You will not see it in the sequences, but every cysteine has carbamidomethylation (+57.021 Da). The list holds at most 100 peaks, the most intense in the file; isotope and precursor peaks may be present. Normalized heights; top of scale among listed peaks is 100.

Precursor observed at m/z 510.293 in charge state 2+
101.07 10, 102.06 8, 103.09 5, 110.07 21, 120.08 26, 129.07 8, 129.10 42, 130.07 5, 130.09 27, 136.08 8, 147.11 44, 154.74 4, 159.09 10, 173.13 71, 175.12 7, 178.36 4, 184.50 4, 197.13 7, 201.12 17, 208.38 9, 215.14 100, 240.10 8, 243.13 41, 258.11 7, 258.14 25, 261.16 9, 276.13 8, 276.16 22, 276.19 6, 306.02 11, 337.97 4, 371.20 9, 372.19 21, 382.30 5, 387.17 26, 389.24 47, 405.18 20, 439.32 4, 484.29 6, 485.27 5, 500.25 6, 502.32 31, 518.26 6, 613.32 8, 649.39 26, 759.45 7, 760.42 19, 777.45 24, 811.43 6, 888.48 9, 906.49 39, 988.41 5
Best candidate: IEQFLLEK
Assignment confidence: confident
Monoisotopic mass: 1018.5699 Da
Bond coverage: 7 of 7
Source protein: Unconventional myosin-VIIb (MYO7B, Q6PIF6)
Position in protein: 232-239
Organism: Homo sapiens
Observed mass: 1018.571 Da
Marked peaks:
m/z 147.11: y1
m/z 276.16: y2
m/z 389.24: y3
m/z 502.32: y4
m/z 649.39: y5
m/z 777.45: y6
m/z 906.49: y7
m/z 243.13: b2
m/z 518.26: b4
m/z 129.10: y1-H2O
m/z 130.09: y1-NH3
m/z 258.14: y2-H2O
m/z 760.42: y6-NH3
m/z 888.48: y7-H2O
m/z 500.25: b4-H2O
m/z 613.32: b5-H2O
m/z 215.14: a2
m/z 261.16: internal FL
m/z 387.17: internal EQF-H2O
m/z 405.18: internal EQF
m/z 101.07: immonium Q
m/z 102.06: immonium E
m/z 120.08: immonium F

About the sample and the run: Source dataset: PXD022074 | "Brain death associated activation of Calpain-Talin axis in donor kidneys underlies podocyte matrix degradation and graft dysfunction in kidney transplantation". The sample analysed here came from Homo sapiens. Sample conditions: run type: fraction series; material: kidney cortex biopsy, pooled; fraction: gel slice 05. Cleavage enzyme: trypsin. Spectra from Q Exactive HF.